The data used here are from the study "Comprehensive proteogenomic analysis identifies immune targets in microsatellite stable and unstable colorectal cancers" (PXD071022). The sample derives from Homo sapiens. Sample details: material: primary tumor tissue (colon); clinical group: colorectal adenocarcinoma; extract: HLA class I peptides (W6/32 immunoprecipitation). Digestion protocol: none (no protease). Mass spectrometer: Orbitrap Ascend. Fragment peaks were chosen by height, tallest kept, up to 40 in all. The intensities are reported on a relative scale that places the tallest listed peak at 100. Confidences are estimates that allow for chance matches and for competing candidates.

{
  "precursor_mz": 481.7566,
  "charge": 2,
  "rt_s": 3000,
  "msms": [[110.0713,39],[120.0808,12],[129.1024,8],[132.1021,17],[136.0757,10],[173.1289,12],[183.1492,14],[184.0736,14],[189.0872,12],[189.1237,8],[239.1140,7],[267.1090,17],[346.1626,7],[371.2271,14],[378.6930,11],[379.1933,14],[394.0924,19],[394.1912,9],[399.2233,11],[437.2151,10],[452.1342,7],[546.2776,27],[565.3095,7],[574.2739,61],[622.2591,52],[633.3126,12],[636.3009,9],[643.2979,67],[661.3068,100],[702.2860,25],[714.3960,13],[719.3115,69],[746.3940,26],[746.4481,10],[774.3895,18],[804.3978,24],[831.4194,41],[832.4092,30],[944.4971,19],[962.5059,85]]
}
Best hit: HEIGHSLGL (confidence 65%); HELGHSLGL (confidence 30%)
Marked peaks for the leading candidate: 110.0713 is imm H, 132.1021 is y1, 189.1237 is y2, 239.1140 is a2, 267.1090 is b2, 371.2271 is y4-H2O, 378.6930 is b7-H2O^2, 437.2151 is b4, 546.2776 is a5, 565.3095 is y6-H2O, 574.2739 is b5, 633.3126 is a6, 643.2979 is b6-H2O, 661.3068 is b6, 746.3940 is a7, 774.3895 is b7, 831.4194 is b8, 962.5059 is parent